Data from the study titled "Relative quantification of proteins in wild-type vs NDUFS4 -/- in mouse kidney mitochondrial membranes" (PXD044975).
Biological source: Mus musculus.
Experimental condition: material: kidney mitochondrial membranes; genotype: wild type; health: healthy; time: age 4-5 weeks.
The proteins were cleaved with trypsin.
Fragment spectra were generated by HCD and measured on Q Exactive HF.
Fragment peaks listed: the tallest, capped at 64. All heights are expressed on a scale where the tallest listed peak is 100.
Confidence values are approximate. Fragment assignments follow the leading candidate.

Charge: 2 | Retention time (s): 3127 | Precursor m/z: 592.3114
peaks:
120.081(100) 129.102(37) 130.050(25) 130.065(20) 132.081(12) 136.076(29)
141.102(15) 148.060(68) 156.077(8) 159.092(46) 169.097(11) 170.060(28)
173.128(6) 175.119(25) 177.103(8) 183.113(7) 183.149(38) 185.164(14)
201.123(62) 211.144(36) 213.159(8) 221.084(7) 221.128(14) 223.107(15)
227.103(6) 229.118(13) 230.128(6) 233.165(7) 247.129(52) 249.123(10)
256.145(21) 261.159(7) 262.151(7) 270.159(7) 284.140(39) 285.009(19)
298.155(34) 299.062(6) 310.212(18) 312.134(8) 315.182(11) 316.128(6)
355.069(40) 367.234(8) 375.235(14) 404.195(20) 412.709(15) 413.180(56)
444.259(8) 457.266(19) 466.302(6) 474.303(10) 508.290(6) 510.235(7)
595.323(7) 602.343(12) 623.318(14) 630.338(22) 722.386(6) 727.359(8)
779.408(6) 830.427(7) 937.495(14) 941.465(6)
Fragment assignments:
148.06 y1
413.18 int PWE
247.13 y2
159.09 imm. W
298.16 b2-NH3
130.05 y1-H2O
404.20 b6-NH3 2+
457.27 y4
310.21 int PLV
412.71 b6 2+
937.50 b7
623.32 int PWEPL
229.12 y2-H2O
315.18 b2
727.36 b5
510.24 int PWEP
722.39 int PWEPLV
First choice: WKPWEPLVE
Conf.: 0.99
Modifications: none; Backbone bonds with an ion: 5 of 8; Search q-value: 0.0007; Source protein: NADH dehydrogenase [ubiquinone] 1 alpha subcomplex subunit 5 (Ndufa5, Q9CPP6); Observed mass: 1182.608 Da; Termini: one end was not made by the enzyme; Order not shown by the fragments: W1-K2, P3-E5